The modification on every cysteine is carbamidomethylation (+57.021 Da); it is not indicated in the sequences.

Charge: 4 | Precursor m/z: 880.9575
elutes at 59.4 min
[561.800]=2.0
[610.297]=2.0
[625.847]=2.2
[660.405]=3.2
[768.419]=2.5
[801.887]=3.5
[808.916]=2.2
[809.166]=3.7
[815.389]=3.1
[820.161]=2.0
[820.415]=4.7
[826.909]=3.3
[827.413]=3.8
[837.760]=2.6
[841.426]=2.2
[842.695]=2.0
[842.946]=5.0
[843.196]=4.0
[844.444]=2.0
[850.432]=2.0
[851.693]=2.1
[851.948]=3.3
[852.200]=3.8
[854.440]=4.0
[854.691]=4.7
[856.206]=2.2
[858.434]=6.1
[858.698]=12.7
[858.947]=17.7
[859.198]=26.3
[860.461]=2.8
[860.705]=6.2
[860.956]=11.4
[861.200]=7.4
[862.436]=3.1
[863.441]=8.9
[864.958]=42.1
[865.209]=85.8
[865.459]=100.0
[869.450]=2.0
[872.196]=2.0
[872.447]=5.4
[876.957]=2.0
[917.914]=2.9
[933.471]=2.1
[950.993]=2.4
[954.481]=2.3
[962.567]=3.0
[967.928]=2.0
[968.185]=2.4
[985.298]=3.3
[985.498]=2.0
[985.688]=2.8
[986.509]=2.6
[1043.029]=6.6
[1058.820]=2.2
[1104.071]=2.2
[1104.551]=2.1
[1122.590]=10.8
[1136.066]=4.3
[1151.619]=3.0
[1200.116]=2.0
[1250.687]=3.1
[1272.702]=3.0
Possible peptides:
1. SAM[Oxidation]GRRSSELGAPQSAIIAANWKCSSKTLRSIA | very likely
Modified residues: oxidation on M3 | Molecular formula: C147H250N48O48S2 | Share of listed intensity explained: 63% | Cleavages seen: 9 of 32 | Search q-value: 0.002 | Protein match: Fe-assimilating protein 1 (h43, Q9LD42) | Position in protein: 330-362 | Species: Chlamydomonas reinhardtii | Observed mass: 3519.801 Da | Order not fixed by the main ion series: A2-A12, P13-A16, I18-N21, S25-K27, T28-A33
Interpreted peaks:
parent-CH4SO^4 13C2: 865.459
parent-CH4SO^4 13C: 865.209
parent-CH4SO^4: 864.958
y(32)^4: 859.198
y(10): 1122.590
b(21)^2: 1043.029
b(17)^2: 858.434
b(22)^2: 1136.066
b(16)^2: 801.887
y(6): 660.405
y(11): 1250.687
y(21)^2: 1151.619
y(9): 962.567
b(27)^3: 954.481
y(11)^2: 625.847
b(12)^2: 610.297
y(10)^2: 561.800
b(23)^2: 1200.116

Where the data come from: Sample species: Chlamydomonas reinhardtii. Sample conditions: run type: fraction series; strain: UTEX 90; material: whole-cell native extract; treatment: DSSO crosslinking (0.5 mM, 1 hour); extract: size exclusion chromatography fraction of native extract; fraction: SEC fraction 16. Protease for the digest: chymotrypsin. Acquisition details: instrument Orbitrap Fusion Lumos, fragmentation CID.